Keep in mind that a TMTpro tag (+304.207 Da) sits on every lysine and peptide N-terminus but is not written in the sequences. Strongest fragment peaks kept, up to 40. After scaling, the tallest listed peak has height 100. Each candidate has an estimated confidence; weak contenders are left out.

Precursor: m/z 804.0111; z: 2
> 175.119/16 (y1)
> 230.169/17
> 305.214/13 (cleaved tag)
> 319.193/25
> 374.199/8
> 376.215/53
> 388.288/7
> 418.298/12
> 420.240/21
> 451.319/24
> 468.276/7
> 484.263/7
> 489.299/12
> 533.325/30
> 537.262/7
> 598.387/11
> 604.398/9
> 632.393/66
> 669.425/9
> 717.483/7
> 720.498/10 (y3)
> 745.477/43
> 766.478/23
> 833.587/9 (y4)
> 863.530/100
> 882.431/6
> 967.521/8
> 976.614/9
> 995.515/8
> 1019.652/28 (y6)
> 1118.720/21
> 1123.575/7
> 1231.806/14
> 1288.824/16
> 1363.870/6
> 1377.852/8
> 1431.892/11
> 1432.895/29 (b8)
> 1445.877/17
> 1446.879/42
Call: VSPGEILKR (0.85)
Modified residues: only the fixed ones
Monoisotopic mass: 1606.0063 Da
Precursor mass error: +0.8 ppm
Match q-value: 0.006
Protein: RRP15-like protein (Rrp15, Q9CYX7)
Protein positions: 10-18
Measured neutral mass: 1606.008 Da
Order taken from the database: V1-P3, G4-E5, L7-K8

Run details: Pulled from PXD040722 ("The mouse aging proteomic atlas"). The sample under study is from Mus musculus. Experimental condition: strain: C57BL/6J; genotype: wild type; mixed in run: ages 6, 15, 24 and 30 months. Protease: trypsin. Run on Orbitrap Fusion Lumos.